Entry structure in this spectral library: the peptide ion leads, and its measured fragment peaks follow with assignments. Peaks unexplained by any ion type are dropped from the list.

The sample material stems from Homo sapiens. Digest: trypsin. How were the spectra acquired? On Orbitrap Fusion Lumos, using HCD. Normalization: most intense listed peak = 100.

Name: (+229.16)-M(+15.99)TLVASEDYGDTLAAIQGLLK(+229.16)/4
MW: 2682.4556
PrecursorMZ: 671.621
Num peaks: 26
136.08 54 imm Y
157.13 16 internal-LA-CO
159.08 8 internal-AS
185.13 13 internal-LA
215.14 11 internal-TL
217.08 14 internal-SE
230.17 50 whole tag
299.17 9 internal-IQG
332.11 13 internal-SED
376.28 100 y1
478.25 16 b2
489.36 69 y2
591.34 30 b3
602.45 9 y3
626.41 14 b4-CH4SO
659.46 58 y4
690.41 57 b4
697.44 10 b5-CH4SO
761.44 37 b5
770.49 16 y5-NH3
787.52 35 y5
848.47 13 b6
900.60 14 y6
971.65 10 y7
1028.55 9 b8-CH4SO
1092.55 20 b8
How sure: 0.99

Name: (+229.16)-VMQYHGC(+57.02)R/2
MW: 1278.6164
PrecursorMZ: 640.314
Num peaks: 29
110.07 37 imm H
136.07 10 imm Y
158.09 6 y1-NH3
175.12 37 y1
195.09 12 internal-HG
218.06 7 internal-GC(+57.02)
230.17 100 whole tag
301.13 8 internal-YH
301.24 37 a1
329.24 43 b1
375.14 7 y3-NH3
392.17 18 y3
432.29 8 a2
444.73 17 b5²⁺
460.27 26 b2
473.24 15 b6²⁺
512.20 16 y4-NH3
529.22 17 y4
560.33 12 a3
588.33 67 b3
631.79 30 parent-NH3²⁺
692.28 18 y5
723.40 23 a4
751.39 48 b4
803.32 12 y6-NH3
820.34 20 y6
888.45 17 b5
934.35 7 y7-NH3
951.38 74 y7
How sure: 0.99

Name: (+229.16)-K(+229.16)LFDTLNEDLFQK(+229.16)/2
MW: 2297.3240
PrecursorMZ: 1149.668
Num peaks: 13
120.08 10 imm F
230.17 100 whole tag
376.28 51 y1
504.34 26 y2
587.43 46 b1
651.41 19 y3
700.52 13 b2
764.49 32 y4
767.93 23 b9²⁺
879.53 15 y5
962.61 50 b4
1141.17 52 parent-NH3²⁺
1336.75 18 y9
How sure: 0.99

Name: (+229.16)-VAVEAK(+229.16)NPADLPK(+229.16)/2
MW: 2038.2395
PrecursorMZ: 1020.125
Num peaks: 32
230.17 48 whole tag
301.24 12 a1
329.24 16 b1
376.28 24 y1
400.28 25 b2
473.33 100 y2
499.34 19 b3
528.85 4 b6²⁺
568.40 5 y3-H2O
585.87 8 b7²⁺
586.41 85 y3
628.39 21 b4
669.91 4 b9²⁺
670.92 6 y8²⁺
699.42 14 b5
701.44 9 y4
706.44 13 y9²⁺
727.42 69 b10²⁺
783.97 17 b11²⁺
820.50 4 y11²⁺
832.49 4 b12²⁺
856.01 16 y12²⁺
869.53 40 y6
983.57 15 y7
1011.12 11 parent-H2O²⁺
1056.68 28 b6
1170.73 49 b7
1340.82 7 y8
1411.86 9 y9
1453.84 83 b10
1566.92 18 b11
1639.98 4 y11
How sure: 0.99

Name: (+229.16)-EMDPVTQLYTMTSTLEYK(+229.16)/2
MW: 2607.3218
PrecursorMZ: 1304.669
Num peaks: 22
230.17 26 whole tag
331.22 5 a1
359.21 17 b1
376.28 23 y1
490.26 8 b2
539.34 17 y2
605.28 100 b3
668.38 8 y3
702.33 7 b4
773.40 5 a5
781.46 4 y4
801.40 12 b5
884.43 6 b6-H2O
902.45 6 b6
969.55 8 y6
1030.49 8 b7
1070.61 7 y7
1143.59 12 b8
1201.64 6 y8
1302.68 6 y9
1306.64 5 b9
1465.75 8 y10
How sure: 0.99

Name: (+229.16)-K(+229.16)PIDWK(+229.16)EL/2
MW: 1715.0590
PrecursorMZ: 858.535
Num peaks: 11
230.17 100 whole tag
456.80 6 b4²⁺
559.43 19 a1
587.43 71 b1
618.40 9 y3
728.46 17 b6²⁺
792.99 15 b7²⁺
804.48 53 y4
912.59 58 b4
919.51 7 y5
1129.64 75 y7
How sure: 0.95